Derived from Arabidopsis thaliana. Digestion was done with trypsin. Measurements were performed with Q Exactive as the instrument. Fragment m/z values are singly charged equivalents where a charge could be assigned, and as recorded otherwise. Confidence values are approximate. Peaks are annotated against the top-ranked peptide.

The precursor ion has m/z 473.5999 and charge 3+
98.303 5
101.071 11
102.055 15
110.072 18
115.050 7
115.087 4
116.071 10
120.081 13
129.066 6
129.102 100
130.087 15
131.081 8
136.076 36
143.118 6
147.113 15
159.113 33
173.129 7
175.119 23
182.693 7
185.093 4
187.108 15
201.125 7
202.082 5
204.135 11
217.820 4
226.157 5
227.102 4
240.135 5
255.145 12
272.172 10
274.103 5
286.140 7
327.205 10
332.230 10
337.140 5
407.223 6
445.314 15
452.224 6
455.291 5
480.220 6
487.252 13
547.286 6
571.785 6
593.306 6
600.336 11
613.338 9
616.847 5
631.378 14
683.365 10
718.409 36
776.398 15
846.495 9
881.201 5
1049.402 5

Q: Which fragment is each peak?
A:
  129.102 y1-H2O+
  130.087 y1-NH3+
  147.113 y1+
  187.108 y2-NH3+
  204.135 y2+
  274.103 int. SAD
  286.140 int. GDL
  332.230 y3+
  445.314 y4+
  487.252 b5+
  600.336 b6+
  631.378 y6+
  718.409 y7+

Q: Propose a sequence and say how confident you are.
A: KSVGDLTSADLKGK
Confidence in the match: almost certain

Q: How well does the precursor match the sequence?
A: Referenced to the computed m/z of 473.5998, the error is +0.1 ppm.

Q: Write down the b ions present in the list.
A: b5 and b6.